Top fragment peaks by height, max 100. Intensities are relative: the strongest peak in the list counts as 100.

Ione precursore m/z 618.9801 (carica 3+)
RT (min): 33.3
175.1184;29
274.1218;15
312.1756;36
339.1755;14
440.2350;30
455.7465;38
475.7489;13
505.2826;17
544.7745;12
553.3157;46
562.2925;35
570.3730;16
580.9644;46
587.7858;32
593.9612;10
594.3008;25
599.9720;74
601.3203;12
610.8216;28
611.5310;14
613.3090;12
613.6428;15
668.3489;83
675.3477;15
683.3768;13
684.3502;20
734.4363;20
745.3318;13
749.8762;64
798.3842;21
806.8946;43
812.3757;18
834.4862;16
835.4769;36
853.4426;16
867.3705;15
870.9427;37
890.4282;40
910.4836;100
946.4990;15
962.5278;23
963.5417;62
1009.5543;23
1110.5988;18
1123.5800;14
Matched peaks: 175.1184 [y1], 312.1756 [y2], 339.1755 [b2-H2O], 440.2350 [y3], 455.7465 [y6^2], 505.2826 [y7^2], 553.3157 [y4], 594.3008 [b8^2], 610.8216 [y9-H2O^2], 613.3090 [precursor-NH3^3], 613.6428 [precursor-NH3^3 M+1], 668.3489 [y5], 675.3477 [y10-H2O^2], 684.3502 [y10^2], 745.3318 [b5], 749.8762 [y11^2], 798.3842 [y12-NH3^2], 806.8946 [y12^2], 910.4836 [y6], 1009.5543 [y7], 1110.5988 [y8]
Top hit: K(gg)NMEQTVK(gg)DLQHR - highly likely
Monoisotopic mass: 1853.9166 Da | Error: +1.0 ppm | Cleavages seen: 11 of 12

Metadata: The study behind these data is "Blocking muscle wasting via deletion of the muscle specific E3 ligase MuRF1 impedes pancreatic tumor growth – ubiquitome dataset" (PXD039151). The biological source of the sample is Mus musculus. Protease used: trypsin. Instrument: Orbitrap Fusion Lumos (fragmentation by HCD).